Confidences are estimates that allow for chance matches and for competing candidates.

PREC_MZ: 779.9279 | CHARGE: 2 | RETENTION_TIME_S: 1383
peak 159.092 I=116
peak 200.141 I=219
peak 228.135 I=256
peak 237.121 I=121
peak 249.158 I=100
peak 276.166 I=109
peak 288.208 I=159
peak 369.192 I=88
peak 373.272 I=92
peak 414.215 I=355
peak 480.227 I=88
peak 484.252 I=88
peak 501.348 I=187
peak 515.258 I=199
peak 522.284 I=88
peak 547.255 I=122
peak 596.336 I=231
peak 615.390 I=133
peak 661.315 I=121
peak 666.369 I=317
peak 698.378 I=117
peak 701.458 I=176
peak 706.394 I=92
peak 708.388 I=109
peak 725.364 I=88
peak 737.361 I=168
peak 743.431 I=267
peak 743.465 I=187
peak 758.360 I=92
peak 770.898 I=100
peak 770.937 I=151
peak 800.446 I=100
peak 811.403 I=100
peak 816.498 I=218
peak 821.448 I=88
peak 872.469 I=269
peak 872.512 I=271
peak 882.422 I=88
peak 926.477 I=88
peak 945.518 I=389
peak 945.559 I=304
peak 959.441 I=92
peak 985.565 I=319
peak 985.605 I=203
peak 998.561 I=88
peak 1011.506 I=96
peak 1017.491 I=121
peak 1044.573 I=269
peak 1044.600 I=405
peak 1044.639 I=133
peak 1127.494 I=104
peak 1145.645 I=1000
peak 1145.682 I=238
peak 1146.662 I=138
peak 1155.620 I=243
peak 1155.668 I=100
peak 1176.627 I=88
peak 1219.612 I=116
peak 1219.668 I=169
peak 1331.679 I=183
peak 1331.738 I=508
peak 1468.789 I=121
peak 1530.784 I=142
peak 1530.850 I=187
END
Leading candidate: NLWTVEDTVQLLK
Conf.: 99%
PTMs: none; Intensity explained: 40%; Cleavages seen: 8 of 12; Measured neutral mass: 1557.841 Da; Residues the ladder does not order: N1-L2, Q10-K13
Peak assignments:
501.348 y4
701.458 y6
816.498 y7
945.518 y8
1044.600 y9
1145.645 y10
1331.738 y11
666.369 y11^2
228.135 b2
414.215 b3
515.258 b4
959.441 b8
725.364 b6-H2O
200.141 a2
770.937 prec-H2O^2
159.092 imm W

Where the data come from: The protease used was trypsin. Instrument | Q Exactive HF.